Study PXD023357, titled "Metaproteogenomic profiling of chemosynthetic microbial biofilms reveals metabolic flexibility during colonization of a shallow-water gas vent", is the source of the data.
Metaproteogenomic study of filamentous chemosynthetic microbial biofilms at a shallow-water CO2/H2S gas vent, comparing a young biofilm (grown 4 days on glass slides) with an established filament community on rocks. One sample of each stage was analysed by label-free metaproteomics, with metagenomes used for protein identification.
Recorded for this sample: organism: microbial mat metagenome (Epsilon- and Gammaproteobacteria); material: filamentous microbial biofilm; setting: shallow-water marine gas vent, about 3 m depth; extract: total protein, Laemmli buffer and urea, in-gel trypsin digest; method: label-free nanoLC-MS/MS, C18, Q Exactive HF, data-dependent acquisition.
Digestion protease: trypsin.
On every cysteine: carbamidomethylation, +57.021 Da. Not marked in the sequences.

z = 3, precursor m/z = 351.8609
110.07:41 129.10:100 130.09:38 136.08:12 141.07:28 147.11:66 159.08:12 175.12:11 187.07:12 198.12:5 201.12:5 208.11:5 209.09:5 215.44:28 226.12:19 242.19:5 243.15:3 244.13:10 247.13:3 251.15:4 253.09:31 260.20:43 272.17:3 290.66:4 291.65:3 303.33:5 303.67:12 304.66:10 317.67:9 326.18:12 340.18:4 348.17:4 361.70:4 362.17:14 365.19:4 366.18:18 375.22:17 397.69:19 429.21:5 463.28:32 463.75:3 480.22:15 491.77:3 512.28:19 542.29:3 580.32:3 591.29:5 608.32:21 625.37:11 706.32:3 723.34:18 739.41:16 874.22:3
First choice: ADKNLHDIK
Confidence in the match: firm, 99%
Mods: none
Monoisotopic mass: 1052.5615 Da
Error: -0.6 ppm
Intensity explained: 57%
Bond coverage: 8 of 8
Precursor neutral mass: 1052.561 Da
Fragment ions: immonium H = 110.07, y1-H2O = 129.10, y1-NH3 = 130.09, y1 = 147.11, a2 = 159.08, b2 = 187.07, y2-H2O = 242.19, y2 = 260.20, b6++ = 340.18, int NLH = 365.19, int LHD = 366.18, y3 = 375.22, b7++ = 397.69, b4 = 429.21, int NLHD = 480.22, y8++ = 491.77, y4 = 512.28, b5 = 542.29, y5 = 625.37, y6 = 739.41